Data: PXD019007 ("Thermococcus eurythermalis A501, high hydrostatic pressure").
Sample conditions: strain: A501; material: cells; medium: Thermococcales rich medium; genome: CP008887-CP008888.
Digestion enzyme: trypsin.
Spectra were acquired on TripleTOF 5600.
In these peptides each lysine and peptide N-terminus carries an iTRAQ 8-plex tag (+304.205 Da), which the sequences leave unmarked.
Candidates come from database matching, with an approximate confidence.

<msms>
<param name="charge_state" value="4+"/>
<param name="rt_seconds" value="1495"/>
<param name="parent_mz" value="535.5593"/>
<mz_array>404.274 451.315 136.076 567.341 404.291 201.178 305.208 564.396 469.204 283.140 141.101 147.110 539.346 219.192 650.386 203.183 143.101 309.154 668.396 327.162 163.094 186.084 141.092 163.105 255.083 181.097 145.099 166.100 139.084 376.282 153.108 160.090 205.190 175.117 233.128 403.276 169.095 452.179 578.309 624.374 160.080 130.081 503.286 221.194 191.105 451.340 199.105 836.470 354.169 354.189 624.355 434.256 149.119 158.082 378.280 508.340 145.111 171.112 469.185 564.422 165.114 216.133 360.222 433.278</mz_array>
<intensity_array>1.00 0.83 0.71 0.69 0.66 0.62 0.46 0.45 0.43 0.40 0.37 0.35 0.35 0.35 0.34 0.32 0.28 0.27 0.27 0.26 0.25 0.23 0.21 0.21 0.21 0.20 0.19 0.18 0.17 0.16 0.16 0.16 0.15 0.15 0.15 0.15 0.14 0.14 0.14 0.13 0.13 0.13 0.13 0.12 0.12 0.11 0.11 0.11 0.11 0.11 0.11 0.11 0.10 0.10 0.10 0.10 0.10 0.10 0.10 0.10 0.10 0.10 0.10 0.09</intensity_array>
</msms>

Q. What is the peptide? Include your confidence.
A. VYTPANADPTQIIK, 0.99

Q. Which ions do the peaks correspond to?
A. 136.076 [Imm-Y], 283.140 [internal PAN], 305.208 [intact tag], 309.154 [internal PTQ-H2O], 327.162 [internal PTQ], 376.282 [a1], 403.276 [y4²⁺], 404.274 [b1], 451.315 [y1], 539.346 [a2], 564.396 [y2], 567.341 [b2], 650.386 [b3-H2O], 668.396 [b3], 836.470 [b5]

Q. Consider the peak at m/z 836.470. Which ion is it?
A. m/z 836.470, ion b5, the first 5 residues (VYTPA), charge 1+.

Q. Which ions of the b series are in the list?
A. b1, b2, b3 and b5.

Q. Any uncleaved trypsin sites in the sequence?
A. None present.

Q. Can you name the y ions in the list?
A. y1, y2 and y4.